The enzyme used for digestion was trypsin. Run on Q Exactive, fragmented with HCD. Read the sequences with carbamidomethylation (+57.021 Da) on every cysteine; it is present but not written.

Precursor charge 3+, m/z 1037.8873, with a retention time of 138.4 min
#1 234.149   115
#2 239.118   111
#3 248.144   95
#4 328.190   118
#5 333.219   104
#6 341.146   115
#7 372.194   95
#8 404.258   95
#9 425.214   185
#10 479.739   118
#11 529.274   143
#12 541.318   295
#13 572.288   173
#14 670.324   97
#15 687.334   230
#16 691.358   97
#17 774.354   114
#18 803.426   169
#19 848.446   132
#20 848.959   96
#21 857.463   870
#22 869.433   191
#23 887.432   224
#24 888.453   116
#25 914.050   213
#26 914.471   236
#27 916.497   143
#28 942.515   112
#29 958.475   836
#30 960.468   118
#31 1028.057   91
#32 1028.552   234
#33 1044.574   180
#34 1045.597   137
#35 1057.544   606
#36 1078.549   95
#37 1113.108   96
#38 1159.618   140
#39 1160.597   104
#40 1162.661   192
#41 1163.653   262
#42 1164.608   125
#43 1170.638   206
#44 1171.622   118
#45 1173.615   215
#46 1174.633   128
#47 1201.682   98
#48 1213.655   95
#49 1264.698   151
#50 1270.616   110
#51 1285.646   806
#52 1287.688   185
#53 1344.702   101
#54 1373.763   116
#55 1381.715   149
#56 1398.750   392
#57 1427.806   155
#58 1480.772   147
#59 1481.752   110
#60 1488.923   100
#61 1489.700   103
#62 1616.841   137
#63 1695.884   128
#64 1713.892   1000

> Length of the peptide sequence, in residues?
It contains 29 residues.

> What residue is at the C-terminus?
K, lysine.

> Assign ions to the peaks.
234.149 → y_2 +SK
333.219 → y_3 +V
404.258 → y_4 +A
541.318 → y_5 +H
916.497 → y_8 +LFD
1044.574 → y_9 +K
1159.618 → y_10 +D
1373.763 → y_12 +TL
1616.841 → y_15 +GAD
1713.892 → y_16 +P
857.463 → y_16^2
1028.057 → y_19^2 +IDI
1113.108 → y_21^2 +AV
425.214 → b_4
572.288 → b_5 +F
774.354 → b_7 +DS
887.432 → b_8 +L
958.475 → b_9 +A
479.739 → b_9^2
1057.544 → b_10 +V
529.274 → b_10^2
1170.638 → b_11 +I
1285.646 → b_12 +D
1398.750 → b_13 +I
1695.884 → y_16-H2O
848.446 → y_16-H2O^2
869.433 → b_8-H2O
803.426 → b_16-H2O^2
1381.715 → b_26-NH3^2
239.118 → internal TH
328.190 → internal VID

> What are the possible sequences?
1. SVTHFDSLAVIDIPGADTLDKLFDHAVSK | 99%

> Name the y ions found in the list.
y2, y3, y4, y5, y8, y9, y10, y12, y15, y16, y19 and y21.

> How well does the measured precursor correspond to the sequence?
Theoretical m/z = 1037.8714, thus error = +15.3 ppm.

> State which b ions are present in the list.
b4, b5, b7, b8, b9, b10, b11, b12 and b13.